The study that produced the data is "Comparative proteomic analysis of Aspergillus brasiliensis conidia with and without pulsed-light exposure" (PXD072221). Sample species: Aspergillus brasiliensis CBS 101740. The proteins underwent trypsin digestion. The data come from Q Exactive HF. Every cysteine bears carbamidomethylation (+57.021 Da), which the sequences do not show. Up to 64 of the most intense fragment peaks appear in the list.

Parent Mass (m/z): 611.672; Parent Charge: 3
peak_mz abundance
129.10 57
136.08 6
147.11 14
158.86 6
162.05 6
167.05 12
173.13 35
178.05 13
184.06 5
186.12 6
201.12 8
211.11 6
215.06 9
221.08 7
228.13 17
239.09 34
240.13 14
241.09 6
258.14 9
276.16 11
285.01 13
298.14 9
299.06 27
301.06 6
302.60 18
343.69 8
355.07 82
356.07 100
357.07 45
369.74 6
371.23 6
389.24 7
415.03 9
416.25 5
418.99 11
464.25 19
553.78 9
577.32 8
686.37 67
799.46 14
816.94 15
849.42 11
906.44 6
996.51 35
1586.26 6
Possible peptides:
  SLKETFAEKLPAEIEK - 90%
Modifications: none
Elemental formula: C83H137N19O27
Calculated mass: 1831.9931 Da
Protein: Citrate synthase (ASPBRDRAFT_45597, A0A1L9UC89)
Position in protein: 41-56
Organism: Aspergillus brasiliensis
Observed mass: 1831.994 Da
Peak assignments: 686.37 y6, 129.10 y1-H2O, 173.13 a2, 816.94 y14^2, 147.11 y1, 799.46 y7, 276.16 y2, 298.14 internal-PAE, 258.14 y2-H2O, 343.69 y6^2, 201.12 b2, 389.24 y3, 906.44 b8, 371.23 y3-H2O